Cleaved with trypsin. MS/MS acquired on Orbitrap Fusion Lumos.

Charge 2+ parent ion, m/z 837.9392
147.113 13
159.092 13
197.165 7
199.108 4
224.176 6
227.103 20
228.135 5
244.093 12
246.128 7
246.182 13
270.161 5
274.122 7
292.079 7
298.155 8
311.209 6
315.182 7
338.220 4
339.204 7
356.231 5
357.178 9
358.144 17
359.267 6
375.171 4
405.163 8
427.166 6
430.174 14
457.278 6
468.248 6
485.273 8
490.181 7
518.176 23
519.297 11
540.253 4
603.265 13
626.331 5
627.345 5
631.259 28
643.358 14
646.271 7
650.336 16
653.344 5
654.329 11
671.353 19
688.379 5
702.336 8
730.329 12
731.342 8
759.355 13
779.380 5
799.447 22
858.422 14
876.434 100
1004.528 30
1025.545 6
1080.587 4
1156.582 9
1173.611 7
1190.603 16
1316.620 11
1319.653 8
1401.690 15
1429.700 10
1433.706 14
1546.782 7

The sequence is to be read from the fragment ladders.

At charge 2+, a precursor m/z of 837.9392 gives a neutral mass of 1673.864 Da.

y-ion ladder, read starting at the C-terminus, from H2O plus a proton (19.018):
y1 147.113: +128.095 = K
y2 246.182: +99.069 = V
y3 359.267: +113.085 = L/I
y4 519.297: +160.030 = C(+57.02)
y5 650.336: +131.039 = M
y6 779.380: +129.044 = E
y7 876.434: +97.054 = P
y8 1004.528: +128.094 = K
y9 1190.603: +186.075 = W
y10 1319.653: +129.050 = E
y11 1433.706: +114.053 = N
y12 1546.782: +113.076 = L/I
Delta mass, final y ion to intact peptide (MH+): 128.09 = K

b ladder, read from the N-terminal end, beginning with a proton (1.007):
b 356.231: +355.224 = a gap, not read here
b 485.273: +129.042 = E
b 671.353: +186.080 = W
b 799.447: +128.094 = K
b 1025.545: +226.098 = possibly E + P (order not shown)
b 1156.582: +131.037 = M
b 1316.620: +160.038 = C(+57.02)
b 1429.700: +113.080 = L/I
Whole peptide (MH+, less water) minus the last b ion: 227.16 = possibly K + V (order not shown)

The matched sequence, KLNEWKPEMC(+57.02)LVK, has a theoretical mass of 1673.863 Da. The masses do not tell L from I, so that choice is not read from the ladders.

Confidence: 99%
Ion assignments: y(1) at 147.113, y(2) at 246.182, y(3) at 359.267, y(4) at 519.297, y(5) at 650.336, y(6) at 779.380, y(7) at 876.434, y(8) at 1004.528, y(9) at 1190.603, y(10) at 1319.653, y(11) at 1433.706, y(12) at 1546.782, b(3) at 356.231, b(4) at 485.273, b(5) at 671.353, b(6) at 799.447, b(8) at 1025.545, b(9) at 1156.582, b(10) at 1316.620, b(11) at 1429.700, y(7)-H2O at 858.422, b(2)-H2O at 224.176, b(3)-H2O at 338.220, b(3)-NH3 at 339.204, b(4)-NH3 at 468.248, b(5)-H2O at 653.344, b(5)-NH3 at 654.329, a(4) at 457.278, a(5) at 643.358, internal-PE-CO at 199.108, internal-PE at 227.103, internal-LN at 228.135, internal-NE at 244.093, internal-C(+57.02)L-CO at 246.128, internal-C(+57.02)L at 274.122, internal-MC(+57.02) at 292.079, internal-WK at 315.182, internal-LNE at 357.178, internal-PEM at 358.144, internal-MC(+57.02)L at 405.163, internal-NEW at 430.174, internal-PEMC(+57.02) at 518.176, internal-PEMC(+57.02)L at 631.259, internal-PEMC(+57.02)LV at 730.329, immonium W at 159.092